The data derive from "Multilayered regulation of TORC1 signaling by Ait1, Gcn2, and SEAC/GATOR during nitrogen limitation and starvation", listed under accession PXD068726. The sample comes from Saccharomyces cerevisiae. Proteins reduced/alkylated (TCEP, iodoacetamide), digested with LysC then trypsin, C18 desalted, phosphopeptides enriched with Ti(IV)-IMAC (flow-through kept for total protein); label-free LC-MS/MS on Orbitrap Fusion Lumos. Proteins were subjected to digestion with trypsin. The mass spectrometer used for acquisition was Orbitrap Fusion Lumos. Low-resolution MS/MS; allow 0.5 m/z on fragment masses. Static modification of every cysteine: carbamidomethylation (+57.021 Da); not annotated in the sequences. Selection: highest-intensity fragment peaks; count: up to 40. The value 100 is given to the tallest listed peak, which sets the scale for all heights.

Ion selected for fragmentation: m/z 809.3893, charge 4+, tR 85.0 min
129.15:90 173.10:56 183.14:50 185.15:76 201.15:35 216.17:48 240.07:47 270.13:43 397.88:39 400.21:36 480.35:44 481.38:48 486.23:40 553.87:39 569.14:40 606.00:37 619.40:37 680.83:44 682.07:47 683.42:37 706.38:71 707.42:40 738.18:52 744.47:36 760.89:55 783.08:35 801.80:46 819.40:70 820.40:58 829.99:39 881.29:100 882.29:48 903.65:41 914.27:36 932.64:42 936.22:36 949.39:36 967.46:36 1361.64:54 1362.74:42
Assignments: y6 (619.40) | y7 (706.38) | y8 (819.40) | y9 (932.64) | y13++ (682.07) | y17++ (881.29) | y22+++ (783.08) | b2 (201.15) | y1-H2O (129.15) | b2-H2O (183.14) | a2 (173.10) | y7 iso1 (707.42)
Best hit: EASQEDDNNNVEKPSSKPAFN[Deamidated]LISNAGTEK (weak) or EASQEDDNN[Deamidated]NVEKPSSKPAFNLISNAGTEK (very weak) or EASQEDDNNN[Deamidated]VEKPSSKPAFNLISNAGTEK (very weak) or EASQEDDN[Deamidated]NNVEKPSSKPAFNLISNAGTEK (very weak)
Measured neutral mass: 3233.528 Da